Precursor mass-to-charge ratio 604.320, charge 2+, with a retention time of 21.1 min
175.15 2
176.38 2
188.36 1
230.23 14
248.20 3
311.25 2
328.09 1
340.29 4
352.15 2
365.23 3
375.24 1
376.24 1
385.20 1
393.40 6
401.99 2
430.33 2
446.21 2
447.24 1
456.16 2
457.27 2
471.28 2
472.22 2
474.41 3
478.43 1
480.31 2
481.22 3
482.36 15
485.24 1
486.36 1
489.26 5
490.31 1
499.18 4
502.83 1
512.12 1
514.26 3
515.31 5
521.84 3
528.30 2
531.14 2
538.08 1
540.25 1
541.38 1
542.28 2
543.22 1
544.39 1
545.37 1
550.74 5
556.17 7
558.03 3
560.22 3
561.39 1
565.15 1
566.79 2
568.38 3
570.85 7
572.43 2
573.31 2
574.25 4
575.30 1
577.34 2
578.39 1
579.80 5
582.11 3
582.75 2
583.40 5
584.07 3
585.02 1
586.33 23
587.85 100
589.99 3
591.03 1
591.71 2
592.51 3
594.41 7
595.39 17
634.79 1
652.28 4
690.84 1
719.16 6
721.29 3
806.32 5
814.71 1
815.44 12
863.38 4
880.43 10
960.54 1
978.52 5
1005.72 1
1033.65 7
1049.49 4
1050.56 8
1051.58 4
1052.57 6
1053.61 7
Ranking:
1. (tmt)-YYYSGK(ac)R (99%)
Calculated mass: 1206.6236 Da; Intensity explained: 17%; Bonds covered: 6 of 6; Source protein: Histone lysine demethylase PHF8 (PHF8, Q9UPP1); Location: 214-220; Observed mass: 1206.625 Da; Stretches of unproven order: none
Fragment ions: a1 = 365.23 | b1 = 393.40 | y4-NH3 = 472.22 | y4 = 489.26 | y4 13C = 490.31 | b2 = 556.17 | p-H2O 2+ = 595.39 | y5 = 652.28 | b4 = 806.32 | y6 = 815.44 | b5 = 863.38 | b6 = 1033.65

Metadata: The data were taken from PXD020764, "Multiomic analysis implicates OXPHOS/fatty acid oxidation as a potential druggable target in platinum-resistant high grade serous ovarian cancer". The material is from Homo sapiens. The sample: material: cells; health: high grade serous ovarian cancer; extract: acetyl-lysine peptide enrichment (acetylome); multiplexed conditions: cell line pairs (platinum-sensitive and resistant), carboplatin 8 h, 24 h or vehicle, plus bridge channel. Protease used: trypsin. For these measurements the instrument was Orbitrap Fusion and fragmentation was done by CID. Fragments were measured at unit resolution, so match them within 0.5 m/z.